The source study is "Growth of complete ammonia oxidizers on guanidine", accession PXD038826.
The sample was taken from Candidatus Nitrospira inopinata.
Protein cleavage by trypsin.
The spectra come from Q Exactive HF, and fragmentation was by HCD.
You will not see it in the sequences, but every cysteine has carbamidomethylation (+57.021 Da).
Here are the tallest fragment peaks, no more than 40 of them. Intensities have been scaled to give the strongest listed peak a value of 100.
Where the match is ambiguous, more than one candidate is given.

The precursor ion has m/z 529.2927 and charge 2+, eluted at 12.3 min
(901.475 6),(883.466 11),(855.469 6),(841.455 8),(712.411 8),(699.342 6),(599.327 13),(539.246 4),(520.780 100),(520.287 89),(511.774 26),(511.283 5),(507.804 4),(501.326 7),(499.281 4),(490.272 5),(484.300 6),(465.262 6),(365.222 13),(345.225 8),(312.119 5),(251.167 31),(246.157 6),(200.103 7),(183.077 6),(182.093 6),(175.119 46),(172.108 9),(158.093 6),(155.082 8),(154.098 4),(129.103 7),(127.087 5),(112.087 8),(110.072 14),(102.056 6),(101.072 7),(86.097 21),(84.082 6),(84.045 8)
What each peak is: y1 +R 175.119, y2 +A 246.157, y3 +V 345.225, y4 +R 501.326, y4²⁺ 251.167, y6²⁺ +LD 365.222, y8²⁺ +AE 465.262, b2 +QA 200.103, b8 883.466, y1-NH3 158.093, y4-NH3 484.300, y5-NH3 599.327, y6-NH3 712.411, y7-NH3 841.455, b2-H2O 182.093, b2-NH3 183.077, b3-NH3 312.119, b5-H2O 539.246, a1 101.072, a2 172.108, a8 855.469, parent-H2O²⁺ 520.287, parent-NH3²⁺ 520.780, E-H2O immonium 84.045, L/I immonium 86.097, E immonium 102.056, R-NH3 immonium 112.087
Best candidate: QAELDRVAR
Estimated confidence: near certain
Formula: C43H76N16O15; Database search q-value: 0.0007; Source protein: 2-(R)-hydroxypropyl-CoM dehydrogenase (xecD, A0A0S4KPC8); Residues: 40-48